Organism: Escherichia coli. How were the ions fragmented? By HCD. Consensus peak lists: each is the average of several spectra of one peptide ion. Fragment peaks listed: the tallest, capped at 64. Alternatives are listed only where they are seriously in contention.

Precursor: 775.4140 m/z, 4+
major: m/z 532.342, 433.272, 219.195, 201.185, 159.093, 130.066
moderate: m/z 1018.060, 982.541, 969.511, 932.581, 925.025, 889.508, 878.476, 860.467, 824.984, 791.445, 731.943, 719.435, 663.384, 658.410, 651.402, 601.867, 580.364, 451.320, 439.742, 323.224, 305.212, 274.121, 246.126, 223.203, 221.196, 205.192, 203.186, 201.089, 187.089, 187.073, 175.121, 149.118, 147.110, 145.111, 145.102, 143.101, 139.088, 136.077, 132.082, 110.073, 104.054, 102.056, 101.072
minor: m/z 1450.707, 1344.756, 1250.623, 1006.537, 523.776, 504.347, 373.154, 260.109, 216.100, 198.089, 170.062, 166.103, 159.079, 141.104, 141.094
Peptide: [iTRAQ8plex]-QVMQSWADAEWFLNRPALAEK[iTRAQ8plex]
Estimated probability: 99%
Modified residues: an iTRAQ 8-plex tag on the N-terminus and an iTRAQ 8-plex tag on K21
Calculated monoisotopic mass: 3097.6269 Da
Source protein: Aconitate hydratase B (acnB, P36683)
Protein positions: 145-165
Species: Escherichia coli
Stretches of unproven order: N14-R15, P16-L18
Peaks accounted for: immonium Q = 101.07, immonium E = 102.06, immonium M = 104.05, internal AD-CO = 159.08, immonium W = 159.09, internal AD = 187.07, internal QS-H2O = 198.09, internal AE = 201.09, internal QS = 216.10, internal SW-CO = 246.13, internal MQ = 260.11, internal SW = 274.12, intact tag = 305.21, internal WAD = 373.15, b_1 = 433.27, y_1 = 451.32, a_2 = 504.35, b_2 = 532.34, y_2 = 580.36, y_8^2+ = 601.87, y_3 = 651.40, y_9^2+ = 658.41, b_3 = 663.38, y_10^2+ = 731.94, b_4 = 791.45, y_11^2+ = 824.98, b_5-H2O = 860.47, b_5 = 878.48, y_12^2+ = 889.51, y_13^2+ = 925.03, y_6 = 932.58, y_14^2+ = 982.54, y_15^2+ = 1018.06, b_8 = 1250.62, b_10 = 1450.71